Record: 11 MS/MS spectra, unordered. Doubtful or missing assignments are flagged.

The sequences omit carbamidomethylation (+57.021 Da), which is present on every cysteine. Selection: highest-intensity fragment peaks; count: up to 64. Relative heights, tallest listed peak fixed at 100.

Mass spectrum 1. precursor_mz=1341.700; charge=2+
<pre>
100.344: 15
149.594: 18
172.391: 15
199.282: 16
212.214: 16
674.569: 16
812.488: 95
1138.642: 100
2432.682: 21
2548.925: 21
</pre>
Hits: {"NMAPNTFWVLEQLPGTAPPLGITSK": "60%"}
Identified fragments:
<pre>
100.344: 15 = ?
149.594: 18 = ?
172.391: 15 = ?
199.282: 16 = ?
212.214: 16 = ?
674.569: 16 = ?
812.488: 95 = y8
1138.642: 100 = y12
2432.682: 21 = ?
2548.925: 21 = ?
</pre>

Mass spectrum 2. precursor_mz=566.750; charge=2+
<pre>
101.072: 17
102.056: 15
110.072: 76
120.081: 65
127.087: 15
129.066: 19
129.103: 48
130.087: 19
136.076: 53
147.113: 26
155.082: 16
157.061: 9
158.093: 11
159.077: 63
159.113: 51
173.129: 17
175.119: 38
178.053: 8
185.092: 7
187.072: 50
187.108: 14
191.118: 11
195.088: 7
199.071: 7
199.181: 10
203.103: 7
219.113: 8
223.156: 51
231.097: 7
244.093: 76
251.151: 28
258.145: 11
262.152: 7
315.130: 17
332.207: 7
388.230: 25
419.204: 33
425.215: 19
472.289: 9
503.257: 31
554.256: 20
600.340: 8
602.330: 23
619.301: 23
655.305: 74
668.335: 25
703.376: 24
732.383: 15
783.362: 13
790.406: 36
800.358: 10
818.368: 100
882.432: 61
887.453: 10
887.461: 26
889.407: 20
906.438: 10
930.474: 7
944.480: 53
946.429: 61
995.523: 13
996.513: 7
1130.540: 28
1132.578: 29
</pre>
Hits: {"DAGAYTEYSR": "99%"}
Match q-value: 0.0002 | Organism: Trypanosoma brucei
Identified fragments:
<pre>
101.072: 17 = ?
102.056: 15 = E immonium
110.072: 76 = ?
120.081: 65 = ?
127.087: 15 = ?
129.066: 19 = ?
129.103: 48 = ?
130.087: 19 = ?
136.076: 53 = Y immonium
147.113: 26 = ?
155.082: 16 = ?
157.061: 9 = ?
158.093: 11 = y1-NH3
159.077: 63 = a2
159.113: 51 = ?
173.129: 17 = ?
175.119: 38 = y1
178.053: 8 = ?
185.092: 7 = ?
187.072: 50 = b2
187.108: 14 = ?
191.118: 11 = ?
195.088: 7 = ?
199.071: 7 = ?
199.181: 10 = ?
203.103: 7 = ?
219.113: 8 = ?
223.156: 51 = ?
231.097: 7 = ?
244.093: 76 = b3
251.151: 28 = ?
258.145: 11 = ?
262.152: 7 = y2
315.130: 17 = b4
332.207: 7 = ?
388.230: 25 = ?
419.204: 33 = ?
425.215: 19 = y3
472.289: 9 = ?
503.257: 31 = ?
554.256: 20 = y4
600.340: 8 = ?
602.330: 23 = ?
619.301: 23 = ?
655.305: 74 = y5
668.335: 25 = ?
703.376: 24 = ?
732.383: 15 = ?
783.362: 13 = ?
790.406: 36 = ?
800.358: 10 = y6-H2O
818.368: 100 = y6
882.432: 61 = ?
887.453: 10 = ?
887.461: 26 = ?
889.407: 20 = y7
906.438: 10 = ?
930.474: 7 = ?
944.480: 53 = ?
946.429: 61 = y8
995.523: 13 = ?
996.513: 7 = ?
1130.540: 28 = ?
1132.578: 29 = ?
</pre>

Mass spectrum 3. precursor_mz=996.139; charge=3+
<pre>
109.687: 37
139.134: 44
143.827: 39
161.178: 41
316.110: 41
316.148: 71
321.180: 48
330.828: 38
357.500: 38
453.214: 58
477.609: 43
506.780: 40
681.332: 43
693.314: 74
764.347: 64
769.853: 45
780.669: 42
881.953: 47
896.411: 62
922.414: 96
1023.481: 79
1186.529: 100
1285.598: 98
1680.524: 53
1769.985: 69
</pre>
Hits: {"TVDAIDEAVVSEVNCVVYTSAAADWSSK": "90%"}
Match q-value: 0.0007 | Organism: Trypanosoma brucei
Identified fragments:
<pre>
109.687: 37 = ?
139.134: 44 = ?
143.827: 39 = ?
161.178: 41 = ?
316.110: 41 = internal DEA
316.148: 71 = b3
321.180: 48 = y3
330.828: 38 = ?
357.500: 38 = ?
453.214: 58 = ?
477.609: 43 = ?
506.780: 40 = ?
681.332: 43 = ?
693.314: 74 = y6
764.347: 64 = y7
769.853: 45 = ?
780.669: 42 = ?
881.953: 47 = ?
896.411: 62 = ?
922.414: 96 = y9
1023.481: 79 = y10
1186.529: 100 = y11
1285.598: 98 = y12
1680.524: 53 = ?
1769.985: 69 = ?
</pre>

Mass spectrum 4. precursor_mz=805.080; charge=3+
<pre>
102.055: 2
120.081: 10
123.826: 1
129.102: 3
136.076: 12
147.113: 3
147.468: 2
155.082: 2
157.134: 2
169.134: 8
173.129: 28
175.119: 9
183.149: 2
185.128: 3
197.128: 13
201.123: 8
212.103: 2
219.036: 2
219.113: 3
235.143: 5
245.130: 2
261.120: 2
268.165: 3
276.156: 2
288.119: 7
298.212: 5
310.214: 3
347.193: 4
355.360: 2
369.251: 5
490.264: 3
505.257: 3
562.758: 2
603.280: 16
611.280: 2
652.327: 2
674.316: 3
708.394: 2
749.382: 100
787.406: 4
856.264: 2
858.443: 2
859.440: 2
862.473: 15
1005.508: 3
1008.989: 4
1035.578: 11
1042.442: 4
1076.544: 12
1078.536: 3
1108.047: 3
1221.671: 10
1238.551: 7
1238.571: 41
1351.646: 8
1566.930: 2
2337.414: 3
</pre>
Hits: {"SLPVLLCHGTMDNIIPFSAAEK": "90%"}
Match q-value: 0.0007 | Organism: Trypanosoma brucei
Identified fragments:
<pre>
102.055: 2 = E immonium
120.081: 10 = F immonium
123.826: 1 = ?
129.102: 3 = y1-H2O
136.076: 12 = ?
147.113: 3 = y1
147.468: 2 = ?
155.082: 2 = ?
157.134: 2 = ?
169.134: 8 = internal PV-CO
173.129: 28 = a2
175.119: 9 = ?
183.149: 2 = ?
185.128: 3 = ?
197.128: 13 = internal PV
201.123: 8 = b2
212.103: 2 = ?
219.036: 2 = ?
219.113: 3 = ?
235.143: 5 = ?
245.130: 2 = internal PF
261.120: 2 = ?
268.165: 3 = ?
276.156: 2 = y2
288.119: 7 = ?
298.212: 5 = ?
310.214: 3 = internal LPV
347.193: 4 = y3
355.360: 2 = ?
369.251: 5 = ?
490.264: 3 = ?
505.257: 3 = y5
562.758: 2 = ?
603.280: 16 = internal PFSAAE
611.280: 2 = ?
652.327: 2 = y6
674.316: 3 = ?
708.394: 2 = ?
749.382: 100 = y7
787.406: 4 = ?
856.264: 2 = ?
858.443: 2 = ?
859.440: 2 = ?
862.473: 15 = y8
1005.508: 3 = ?
1008.989: 4 = y18++
1035.578: 11 = ?
1042.442: 4 = ?
1076.544: 12 = ?
1078.536: 3 = ?
1108.047: 3 = ?
1221.671: 10 = ?
1238.551: 7 = ?
1238.571: 41 = ?
1351.646: 8 = ?
1566.930: 2 = ?
2337.414: 3 = ?
</pre>

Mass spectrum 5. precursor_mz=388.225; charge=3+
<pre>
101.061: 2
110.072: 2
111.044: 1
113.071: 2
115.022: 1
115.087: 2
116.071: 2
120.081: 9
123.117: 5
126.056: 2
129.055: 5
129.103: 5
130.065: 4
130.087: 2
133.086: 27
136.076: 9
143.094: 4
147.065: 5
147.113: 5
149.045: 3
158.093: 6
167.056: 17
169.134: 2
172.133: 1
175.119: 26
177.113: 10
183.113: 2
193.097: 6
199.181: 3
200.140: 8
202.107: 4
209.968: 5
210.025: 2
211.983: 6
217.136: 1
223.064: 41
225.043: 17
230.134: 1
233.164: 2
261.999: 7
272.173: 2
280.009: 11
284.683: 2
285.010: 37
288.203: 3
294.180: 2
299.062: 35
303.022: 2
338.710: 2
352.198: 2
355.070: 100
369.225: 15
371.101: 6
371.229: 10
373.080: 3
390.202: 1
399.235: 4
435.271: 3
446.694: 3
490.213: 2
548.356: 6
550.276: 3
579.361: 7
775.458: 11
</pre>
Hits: {"EFIPPPLPPR": "90%"}
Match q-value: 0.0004 | Organism: Trypanosoma brucei
Identified fragments:
<pre>
101.061: 2 = ?
110.072: 2 = ?
111.044: 1 = ?
113.071: 2 = ?
115.022: 1 = ?
115.087: 2 = ?
116.071: 2 = ?
120.081: 9 = F immonium
123.117: 5 = ?
126.056: 2 = ?
129.055: 5 = ?
129.103: 5 = ?
130.065: 4 = ?
130.087: 2 = ?
133.086: 27 = ?
136.076: 9 = ?
143.094: 4 = ?
147.065: 5 = ?
147.113: 5 = ?
149.045: 3 = ?
158.093: 6 = y1-NH3
167.056: 17 = ?
169.134: 2 = ?
172.133: 1 = ?
175.119: 26 = y1
177.113: 10 = ?
183.113: 2 = ?
193.097: 6 = ?
199.181: 3 = ?
200.140: 8 = ?
202.107: 4 = ?
209.968: 5 = ?
210.025: 2 = ?
211.983: 6 = ?
217.136: 1 = ?
223.064: 41 = ?
225.043: 17 = ?
230.134: 1 = ?
233.164: 2 = ?
261.999: 7 = ?
272.173: 2 = y2
280.009: 11 = ?
284.683: 2 = ?
285.010: 37 = ?
288.203: 3 = ?
294.180: 2 = ?
299.062: 35 = ?
303.022: 2 = ?
338.710: 2 = y6++
352.198: 2 = y3-NH3
355.070: 100 = ?
369.225: 15 = y3
371.101: 6 = ?
371.229: 10 = ?
373.080: 3 = ?
390.202: 1 = b3
399.235: 4 = ?
435.271: 3 = y8-NH3++
446.694: 3 = ?
490.213: 2 = ?
548.356: 6 = ?
550.276: 3 = ?
579.361: 7 = y5
775.458: 11 = ?
</pre>

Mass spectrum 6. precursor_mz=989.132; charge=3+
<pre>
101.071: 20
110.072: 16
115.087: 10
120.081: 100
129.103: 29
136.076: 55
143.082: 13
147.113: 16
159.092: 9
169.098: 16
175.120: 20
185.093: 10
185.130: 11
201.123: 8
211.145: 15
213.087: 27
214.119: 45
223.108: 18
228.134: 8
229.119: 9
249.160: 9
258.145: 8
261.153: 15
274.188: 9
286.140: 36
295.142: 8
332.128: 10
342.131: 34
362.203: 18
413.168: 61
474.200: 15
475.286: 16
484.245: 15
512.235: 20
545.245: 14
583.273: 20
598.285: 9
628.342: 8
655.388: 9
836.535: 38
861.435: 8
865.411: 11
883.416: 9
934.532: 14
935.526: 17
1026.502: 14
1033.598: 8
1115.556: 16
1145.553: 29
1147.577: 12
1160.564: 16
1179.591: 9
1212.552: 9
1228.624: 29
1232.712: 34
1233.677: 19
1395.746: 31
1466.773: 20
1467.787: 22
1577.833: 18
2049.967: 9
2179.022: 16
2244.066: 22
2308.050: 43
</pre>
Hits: {"AAAMEAIEEYTSM[Oxidation]TLEERDSISNFIK": "90%"}
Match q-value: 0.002 | Organism: Trypanosoma brucei
Identified fragments:
<pre>
101.071: 20 = ?
110.072: 16 = ?
115.087: 10 = a2
120.081: 100 = F immonium
129.103: 29 = y1-H2O
136.076: 55 = Y immonium
143.082: 13 = b2
147.113: 16 = y1
159.092: 9 = ?
169.098: 16 = ?
175.120: 20 = ?
185.093: 10 = ?
185.130: 11 = ?
201.123: 8 = ?
211.145: 15 = ?
213.087: 27 = ?
214.119: 45 = b3
223.108: 18 = ?
228.134: 8 = ?
229.119: 9 = ?
249.160: 9 = ?
258.145: 8 = ?
261.153: 15 = y4++
274.188: 9 = ?
286.140: 36 = ?
295.142: 8 = ?
332.128: 10 = internal AME
342.131: 34 = ?
362.203: 18 = ?
413.168: 61 = ?
474.200: 15 = b5
475.286: 16 = ?
484.245: 15 = ?
512.235: 20 = ?
545.245: 14 = b6
583.273: 20 = ?
598.285: 9 = ?
628.342: 8 = ?
655.388: 9 = ?
836.535: 38 = ?
861.435: 8 = ?
865.411: 11 = ?
883.416: 9 = ?
934.532: 14 = ?
935.526: 17 = ?
1026.502: 14 = ?
1033.598: 8 = ?
1115.556: 16 = ?
1145.553: 29 = y19-H2O++
1147.577: 12 = ?
1160.564: 16 = ?
1179.591: 9 = ?
1212.552: 9 = ?
1228.624: 29 = ?
1232.712: 34 = ?
1233.677: 19 = ?
1395.746: 31 = ?
1466.773: 20 = ?
1467.787: 22 = ?
1577.833: 18 = ?
2049.967: 9 = y17
2179.022: 16 = y18
2244.066: 22 = y19-CH4SO
2308.050: 43 = y19
</pre>

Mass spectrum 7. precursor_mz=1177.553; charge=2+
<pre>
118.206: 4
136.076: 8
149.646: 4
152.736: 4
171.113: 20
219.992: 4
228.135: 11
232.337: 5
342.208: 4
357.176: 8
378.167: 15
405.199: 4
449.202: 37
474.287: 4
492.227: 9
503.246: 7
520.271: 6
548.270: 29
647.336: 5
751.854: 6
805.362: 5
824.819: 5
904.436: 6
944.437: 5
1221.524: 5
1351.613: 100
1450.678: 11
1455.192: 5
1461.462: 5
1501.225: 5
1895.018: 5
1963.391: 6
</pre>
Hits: {"AVYDVVQEVPNYENELSEEK": "90%"}
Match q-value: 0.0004 | Organism: Trypanosoma brucei
Identified fragments:
<pre>
118.206: 4 = ?
136.076: 8 = Y immonium
149.646: 4 = ?
152.736: 4 = ?
171.113: 20 = b2
219.992: 4 = ?
228.135: 11 = internal VQ
232.337: 5 = ?
342.208: 4 = ?
357.176: 8 = internal VQE
378.167: 15 = internal VYD
405.199: 4 = y3
449.202: 37 = b4
474.287: 4 = ?
492.227: 9 = y4
503.246: 7 = ?
520.271: 6 = ?
548.270: 29 = b5
647.336: 5 = b6
751.854: 6 = ?
805.362: 5 = ?
824.819: 5 = ?
904.436: 6 = b8
944.437: 5 = y16-H2O++
1221.524: 5 = ?
1351.613: 100 = y11
1450.678: 11 = y12
1455.192: 5 = ?
1461.462: 5 = ?
1501.225: 5 = ?
1895.018: 5 = ?
1963.391: 6 = ?
</pre>

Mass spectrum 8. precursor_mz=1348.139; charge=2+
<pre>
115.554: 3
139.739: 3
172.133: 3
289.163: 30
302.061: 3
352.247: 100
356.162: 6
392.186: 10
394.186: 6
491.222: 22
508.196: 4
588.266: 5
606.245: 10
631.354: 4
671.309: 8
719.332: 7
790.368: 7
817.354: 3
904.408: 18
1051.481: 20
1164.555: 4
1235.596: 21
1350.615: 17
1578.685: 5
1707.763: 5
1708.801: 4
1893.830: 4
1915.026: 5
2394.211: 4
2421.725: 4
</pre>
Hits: {"VGSTQDTLSVEEVDALFNALDSDNR": "99%"}
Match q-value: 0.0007 | Organism: Trypanosoma brucei
Identified fragments:
<pre>
115.554: 3 = ?
139.739: 3 = ?
172.133: 3 = ?
289.163: 30 = y2
302.061: 3 = ?
352.247: 100 = ?
356.162: 6 = ?
392.186: 10 = ?
394.186: 6 = ?
491.222: 22 = y4
508.196: 4 = ?
588.266: 5 = b6
606.245: 10 = y5
631.354: 4 = ?
671.309: 8 = b7-H2O
719.332: 7 = y6
790.368: 7 = y7
817.354: 3 = ?
904.408: 18 = y8
1051.481: 20 = y9
1164.555: 4 = y10
1235.596: 21 = y11
1350.615: 17 = y12
1578.685: 5 = ?
1707.763: 5 = y15
1708.801: 4 = ?
1893.830: 4 = ?
1915.026: 5 = ?
2394.211: 4 = ?
2421.725: 4 = ?
</pre>

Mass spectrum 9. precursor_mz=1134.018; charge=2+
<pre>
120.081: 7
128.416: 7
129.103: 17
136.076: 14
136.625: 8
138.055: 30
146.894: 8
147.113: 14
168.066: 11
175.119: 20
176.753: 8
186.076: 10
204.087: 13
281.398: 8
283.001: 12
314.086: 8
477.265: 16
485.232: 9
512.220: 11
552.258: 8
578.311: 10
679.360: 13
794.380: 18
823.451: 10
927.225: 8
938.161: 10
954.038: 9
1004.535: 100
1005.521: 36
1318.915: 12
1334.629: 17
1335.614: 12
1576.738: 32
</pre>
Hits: {"TESGSTQGGQSGGEPLDTTGSSVK": "90%"}
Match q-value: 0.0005 | Organism: Trypanosoma brucei
Identified fragments:
<pre>
120.081: 7 = ?
128.416: 7 = ?
129.103: 17 = y1-H2O
136.076: 14 = ?
136.625: 8 = ?
138.055: 30 = ?
146.894: 8 = ?
147.113: 14 = y1
168.066: 11 = ?
175.119: 20 = ?
176.753: 8 = ?
186.076: 10 = ?
204.087: 13 = ?
281.398: 8 = ?
283.001: 12 = ?
314.086: 8 = ?
477.265: 16 = y5
485.232: 9 = ?
512.220: 11 = ?
552.258: 8 = ?
578.311: 10 = y6
679.360: 13 = y7
794.380: 18 = y8
823.451: 10 = ?
927.225: 8 = ?
938.161: 10 = ?
954.038: 9 = ?
1004.535: 100 = y10
1005.521: 36 = ?
1318.915: 12 = ?
1334.629: 17 = y14
1335.614: 12 = ?
1576.738: 32 = y17
</pre>

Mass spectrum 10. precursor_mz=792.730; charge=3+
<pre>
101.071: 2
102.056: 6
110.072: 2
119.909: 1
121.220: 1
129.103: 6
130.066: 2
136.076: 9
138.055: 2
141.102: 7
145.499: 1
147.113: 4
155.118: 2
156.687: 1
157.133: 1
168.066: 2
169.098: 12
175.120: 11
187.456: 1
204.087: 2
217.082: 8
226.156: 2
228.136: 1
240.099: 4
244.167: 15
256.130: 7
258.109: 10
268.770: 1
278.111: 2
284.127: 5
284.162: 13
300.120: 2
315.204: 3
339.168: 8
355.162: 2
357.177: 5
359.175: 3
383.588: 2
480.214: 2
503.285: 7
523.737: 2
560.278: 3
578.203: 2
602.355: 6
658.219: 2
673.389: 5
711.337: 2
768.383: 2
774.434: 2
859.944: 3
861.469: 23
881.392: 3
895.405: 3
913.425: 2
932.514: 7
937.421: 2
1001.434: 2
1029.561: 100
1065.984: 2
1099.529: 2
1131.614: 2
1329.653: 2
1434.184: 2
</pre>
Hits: {"LSTPGEATSSVSETPASTAVSTAPK": "90%"}
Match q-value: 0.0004 | Organism: Trypanosoma brucei
Identified fragments:
<pre>
101.071: 2 = ?
102.056: 6 = E immonium
110.072: 2 = ?
119.909: 1 = ?
121.220: 1 = ?
129.103: 6 = y1-H2O
130.066: 2 = ?
136.076: 9 = ?
138.055: 2 = ?
141.102: 7 = internal PA-CO
145.499: 1 = ?
147.113: 4 = y1
155.118: 2 = ?
156.687: 1 = ?
157.133: 1 = ?
168.066: 2 = ?
169.098: 12 = internal PA
175.120: 11 = ?
187.456: 1 = ?
204.087: 2 = ?
217.082: 8 = internal SE
226.156: 2 = y2-H2O
228.136: 1 = ?
240.099: 4 = internal GEA-H2O
244.167: 15 = y2
256.130: 7 = internal TPG
258.109: 10 = internal GEA
268.770: 1 = ?
278.111: 2 = ?
284.127: 5 = internal PGE
284.162: 13 = b3-H2O
300.120: 2 = ?
315.204: 3 = y3
339.168: 8 = ?
355.162: 2 = internal PGEA
357.177: 5 = internal TPAS
359.175: 3 = ?
383.588: 2 = ?
480.214: 2 = ?
503.285: 7 = y5
523.737: 2 = ?
560.278: 3 = ?
578.203: 2 = ?
602.355: 6 = y6
658.219: 2 = ?
673.389: 5 = y7
711.337: 2 = ?
768.383: 2 = ?
774.434: 2 = y8
859.944: 3 = ?
861.469: 23 = y9
881.392: 3 = ?
895.405: 3 = ?
913.425: 2 = b10-H2O
932.514: 7 = y10
937.421: 2 = ?
1001.434: 2 = ?
1029.561: 100 = y11
1065.984: 2 = ?
1099.529: 2 = b12-H2O
1131.614: 2 = ?
1329.653: 2 = y14-NH3
1434.184: 2 = ?
</pre>

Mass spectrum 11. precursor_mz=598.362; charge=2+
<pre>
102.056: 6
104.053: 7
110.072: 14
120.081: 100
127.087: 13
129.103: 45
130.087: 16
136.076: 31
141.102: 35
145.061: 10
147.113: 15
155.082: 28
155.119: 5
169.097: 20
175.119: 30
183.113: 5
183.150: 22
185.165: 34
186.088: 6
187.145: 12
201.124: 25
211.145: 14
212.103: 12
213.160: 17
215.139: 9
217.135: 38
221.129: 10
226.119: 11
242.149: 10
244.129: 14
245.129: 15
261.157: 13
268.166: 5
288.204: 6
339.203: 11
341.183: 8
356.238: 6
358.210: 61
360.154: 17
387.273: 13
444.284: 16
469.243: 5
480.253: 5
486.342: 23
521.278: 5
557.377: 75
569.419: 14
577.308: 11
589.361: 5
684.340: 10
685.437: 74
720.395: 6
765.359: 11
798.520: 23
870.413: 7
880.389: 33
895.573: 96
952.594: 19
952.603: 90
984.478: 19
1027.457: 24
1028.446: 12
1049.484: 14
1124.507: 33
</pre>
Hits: {"SGVGPLQAVVLR": "99%"}
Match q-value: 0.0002 | Organism: Trypanosoma brucei
Identified fragments:
<pre>
102.056: 6 = ?
104.053: 7 = ?
110.072: 14 = ?
120.081: 100 = ?
127.087: 13 = ?
129.103: 45 = ?
130.087: 16 = ?
136.076: 31 = ?
141.102: 35 = ?
145.061: 10 = b2
147.113: 15 = ?
155.082: 28 = ?
155.119: 5 = ?
169.097: 20 = ?
175.119: 30 = y1
183.113: 5 = ?
183.150: 22 = ?
185.165: 34 = ?
186.088: 6 = ?
187.145: 12 = ?
201.124: 25 = ?
211.145: 14 = ?
212.103: 12 = ?
213.160: 17 = ?
215.139: 9 = ?
217.135: 38 = ?
221.129: 10 = ?
226.119: 11 = b3-H2O
242.149: 10 = ?
244.129: 14 = b3
245.129: 15 = ?
261.157: 13 = ?
268.166: 5 = internal GPL
288.204: 6 = y2
339.203: 11 = internal PLQ
341.183: 8 = ?
356.238: 6 = ?
358.210: 61 = ?
360.154: 17 = ?
387.273: 13 = y3
444.284: 16 = ?
469.243: 5 = ?
480.253: 5 = ?
486.342: 23 = y4
521.278: 5 = ?
557.377: 75 = y5
569.419: 14 = ?
577.308: 11 = ?
589.361: 5 = precursor-H2O++
684.340: 10 = ?
685.437: 74 = y6
720.395: 6 = ?
765.359: 11 = ?
798.520: 23 = y7
870.413: 7 = ?
880.389: 33 = ?
895.573: 96 = y8
952.594: 19 = y9
952.603: 90 = ?
984.478: 19 = ?
1027.457: 24 = ?
1028.446: 12 = ?
1049.484: 14 = ?
1124.507: 33 = ?
</pre>

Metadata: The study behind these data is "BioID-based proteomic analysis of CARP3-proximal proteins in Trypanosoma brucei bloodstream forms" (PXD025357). Sample species: Trypanosoma brucei. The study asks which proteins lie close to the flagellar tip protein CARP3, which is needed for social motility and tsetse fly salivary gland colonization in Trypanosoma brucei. Protein cleavage by trypsin. Instrument of acquisition: Q Exactive. These are deconvoluted peaks, so an ion of higher charge, the precursor included, can appear at its 1+ m/z.